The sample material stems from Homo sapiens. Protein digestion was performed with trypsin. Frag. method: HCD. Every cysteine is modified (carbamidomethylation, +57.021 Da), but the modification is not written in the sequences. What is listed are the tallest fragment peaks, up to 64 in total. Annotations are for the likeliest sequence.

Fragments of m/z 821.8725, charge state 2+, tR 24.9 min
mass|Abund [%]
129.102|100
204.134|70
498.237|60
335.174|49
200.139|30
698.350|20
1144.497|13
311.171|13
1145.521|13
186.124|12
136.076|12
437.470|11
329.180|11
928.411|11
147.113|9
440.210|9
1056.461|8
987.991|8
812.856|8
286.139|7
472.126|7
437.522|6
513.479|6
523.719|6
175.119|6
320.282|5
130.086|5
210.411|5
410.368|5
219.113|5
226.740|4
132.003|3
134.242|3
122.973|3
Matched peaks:
y1 147.113
y2 204.134
y3 335.174
y4 498.237
y6 698.350
y8 928.411
y9 1056.461
b2 200.139
b3 329.180
b10 1144.497
y1-H2O 129.102
y1-NH3 130.086
y2-H2O 186.124
b3-H2O 311.171
b4-H2O 440.210
precursor-NH3 2+ 812.856
immonium Y 136.076
First choice: AKEEQQDDTVYMGK via the M+1 peak [0.90]
Chemical formula: C68H108N18O27S; Source protein: Dynactin subunit 1 (DCTN1, Q14203); Species: Homo sapiens